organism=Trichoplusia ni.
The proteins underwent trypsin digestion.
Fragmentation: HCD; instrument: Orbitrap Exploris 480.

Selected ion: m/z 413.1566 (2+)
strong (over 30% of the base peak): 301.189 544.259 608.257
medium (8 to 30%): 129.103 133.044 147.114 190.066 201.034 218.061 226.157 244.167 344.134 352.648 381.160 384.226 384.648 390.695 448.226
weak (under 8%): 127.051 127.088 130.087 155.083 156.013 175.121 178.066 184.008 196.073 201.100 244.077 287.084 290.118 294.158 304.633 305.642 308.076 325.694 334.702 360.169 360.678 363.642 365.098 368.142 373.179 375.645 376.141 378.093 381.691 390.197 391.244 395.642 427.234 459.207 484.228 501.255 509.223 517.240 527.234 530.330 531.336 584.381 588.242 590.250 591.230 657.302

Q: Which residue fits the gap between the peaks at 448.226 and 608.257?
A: The two peaks differ by 160.031; this matches cysteine (C) with carbamidomethylation, residue mass 160.031.

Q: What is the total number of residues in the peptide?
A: Number of residues: 7.

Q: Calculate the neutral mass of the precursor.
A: Neutral mass = 2 × (m/z − 1.00728) = 824.299 Da.

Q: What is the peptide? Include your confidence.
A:
  GC[Carbamidomethyl]C[Carbamidomethyl]M[Oxidation]GPK, near certain

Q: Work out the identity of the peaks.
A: 544.259 = y5-64 | 608.257 = y5 | 301.189 = y3 | 129.103 = y1-18 | 218.061 = b2 | 190.066 = a2 | 244.167 = y2 | 384.648 = y6(2+) | 133.044 = Imm-C(cam) | 448.226 = y4 | 147.114 = y1 | 352.648 = y6-64(2+) | 384.226 = y4-64 | 226.157 = y2-18 | 381.160 = precursor-64(2+) | 130.087 = y1-17 | 591.230 = y5-17 | 378.093 = b3 | 365.098 = int C[Carbamidomethyl]M[Oxidation]G | 304.633 = y5(2+)

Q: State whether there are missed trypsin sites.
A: No.